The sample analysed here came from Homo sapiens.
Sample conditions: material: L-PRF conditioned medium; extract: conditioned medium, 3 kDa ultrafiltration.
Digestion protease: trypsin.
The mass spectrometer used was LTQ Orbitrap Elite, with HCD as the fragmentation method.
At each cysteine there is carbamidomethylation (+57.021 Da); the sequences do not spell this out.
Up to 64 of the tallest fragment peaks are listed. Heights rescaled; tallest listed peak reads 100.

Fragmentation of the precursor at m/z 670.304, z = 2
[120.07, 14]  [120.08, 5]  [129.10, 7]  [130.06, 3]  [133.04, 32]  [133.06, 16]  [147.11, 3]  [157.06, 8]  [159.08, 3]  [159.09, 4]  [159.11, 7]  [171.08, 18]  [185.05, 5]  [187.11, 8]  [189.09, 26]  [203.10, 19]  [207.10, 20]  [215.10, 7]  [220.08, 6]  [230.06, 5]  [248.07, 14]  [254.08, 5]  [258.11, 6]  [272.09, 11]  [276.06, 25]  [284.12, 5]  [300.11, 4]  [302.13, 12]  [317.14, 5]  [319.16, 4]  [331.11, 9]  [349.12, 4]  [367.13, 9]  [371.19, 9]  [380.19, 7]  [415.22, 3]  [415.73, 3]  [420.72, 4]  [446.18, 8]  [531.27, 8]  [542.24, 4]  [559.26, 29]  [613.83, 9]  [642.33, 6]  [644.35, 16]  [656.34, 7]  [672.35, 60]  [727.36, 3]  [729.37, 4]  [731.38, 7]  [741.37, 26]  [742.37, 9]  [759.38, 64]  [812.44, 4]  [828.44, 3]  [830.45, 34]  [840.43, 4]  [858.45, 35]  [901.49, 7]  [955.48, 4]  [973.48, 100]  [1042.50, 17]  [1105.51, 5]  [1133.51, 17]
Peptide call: CREILSVDCST - near certain
Share of listed intensity explained: 75%
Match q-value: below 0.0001
Measured neutral mass: 1338.593 Da
Cleavage: one end was not made by the enzyme
Residues whose order the peaks leave open: C1-R2
Peak labels:
ion	m/z
y1+	120.07
a1+	133.04
internal SV-CO	159.11
internal SV	187.11
y2-H2O+	189.09
y2+	207.10
internal VD	215.10
internal CS-CO	220.08
internal CS-H2O	230.06
internal CS	248.07
internal DC	276.06
internal SVD-H2O	284.12
b2-NH3+	300.11
internal SVD	302.13
b2+	317.14
y3-H2O+	349.12
y3+	367.13
b6++	380.19
internal LSVD	415.22
b7-H2O++	420.72
b3+	446.18
a4+	531.27
b4-NH3+	542.24
b4+	559.26
a5+	644.35
b5+	672.35
a6+	731.38
b6-H2O+	741.37
b6+	759.38
a7+	830.45
b7-H2O+	840.43
b7+	858.45
b8+	973.48
a9+	1105.51
b9+	1133.51